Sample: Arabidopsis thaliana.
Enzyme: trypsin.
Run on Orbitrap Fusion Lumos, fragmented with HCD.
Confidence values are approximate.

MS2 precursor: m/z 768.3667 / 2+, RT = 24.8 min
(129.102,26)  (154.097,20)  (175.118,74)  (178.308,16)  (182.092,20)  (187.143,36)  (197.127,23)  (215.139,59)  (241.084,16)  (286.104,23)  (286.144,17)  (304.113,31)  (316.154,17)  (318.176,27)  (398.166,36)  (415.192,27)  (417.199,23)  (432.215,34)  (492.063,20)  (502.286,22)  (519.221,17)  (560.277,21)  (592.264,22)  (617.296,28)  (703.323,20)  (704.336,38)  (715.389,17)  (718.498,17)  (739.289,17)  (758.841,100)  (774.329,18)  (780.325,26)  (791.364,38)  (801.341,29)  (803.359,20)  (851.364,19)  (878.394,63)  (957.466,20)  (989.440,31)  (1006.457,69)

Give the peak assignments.
* 1006.457 = y12
* 878.394 = y10
* 215.139 = b2
* 704.336 = y8
* 791.364 = y9
* 187.143 = a2
* 432.215 = y4
* 989.440 = y12-NH3
* 304.113 = int(TSD)
* 617.296 = y7
* 318.176 = y3
* 415.192 = y4-NH3
* 129.102 = y1-H2O
* 286.104 = int(TSD-H2O)
* 197.127 = b2-H2O
* 417.199 = b4
* 560.277 = y6
* 703.323 = y16-NH3(2+)
* 774.329 = y9-NH3

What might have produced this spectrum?
* LTSDLGASSSGGANNGK, 99%

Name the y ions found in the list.
y3, y4, y6, y7, y8, y9, y10 and y12.

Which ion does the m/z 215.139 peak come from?
The ion b2 gives the peak at m/z 215.139; it corresponds to the first 2 residues (LT), charge 1+.